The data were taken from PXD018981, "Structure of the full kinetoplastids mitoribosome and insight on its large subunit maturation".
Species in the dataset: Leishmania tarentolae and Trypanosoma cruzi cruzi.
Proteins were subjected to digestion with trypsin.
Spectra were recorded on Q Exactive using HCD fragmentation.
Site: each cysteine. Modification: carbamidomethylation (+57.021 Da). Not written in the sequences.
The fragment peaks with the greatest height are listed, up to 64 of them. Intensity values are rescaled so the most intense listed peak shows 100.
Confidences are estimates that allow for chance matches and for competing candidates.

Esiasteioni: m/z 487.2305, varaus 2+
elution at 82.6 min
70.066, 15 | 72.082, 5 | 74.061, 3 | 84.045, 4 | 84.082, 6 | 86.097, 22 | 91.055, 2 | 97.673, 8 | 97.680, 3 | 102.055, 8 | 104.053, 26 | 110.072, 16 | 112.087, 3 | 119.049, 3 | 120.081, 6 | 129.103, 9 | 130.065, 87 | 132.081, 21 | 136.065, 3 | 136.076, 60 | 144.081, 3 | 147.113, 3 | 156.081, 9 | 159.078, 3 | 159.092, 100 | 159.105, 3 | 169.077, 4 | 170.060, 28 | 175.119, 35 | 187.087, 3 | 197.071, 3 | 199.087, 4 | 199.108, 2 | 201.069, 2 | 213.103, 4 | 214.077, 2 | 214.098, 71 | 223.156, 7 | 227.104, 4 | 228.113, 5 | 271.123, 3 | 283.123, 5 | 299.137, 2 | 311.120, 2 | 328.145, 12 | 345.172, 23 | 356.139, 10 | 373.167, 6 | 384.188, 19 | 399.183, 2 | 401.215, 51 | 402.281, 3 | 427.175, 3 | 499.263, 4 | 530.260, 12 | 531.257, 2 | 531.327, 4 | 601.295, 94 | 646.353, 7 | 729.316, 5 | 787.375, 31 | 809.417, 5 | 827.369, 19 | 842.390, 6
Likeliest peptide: WWAEPER
Conf.: 99%
PTMs: none
Elemental formula: C46H60N12O12
Matched intensity: 44%
Bonds covered: 5 of 6
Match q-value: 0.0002
Protein: Uncharacterized protein (LtaPh_2211700, A0A640KGL0)
Position in protein: 31-37
Stretches of unproven order: P5-E6
Matched peaks: imm W = 159.092; y5 = 601.295; y3 = 401.215; y1 = 175.119; y6 = 787.375; a2 = 345.172; y3-NH3 = 384.188; imm P = 70.066; y4 = 530.260; imm E = 102.055; b2 = 373.167; EP internal = 227.104; imm E-H2O = 84.045; imm R-NH3 = 112.087; EP-CO internal = 199.108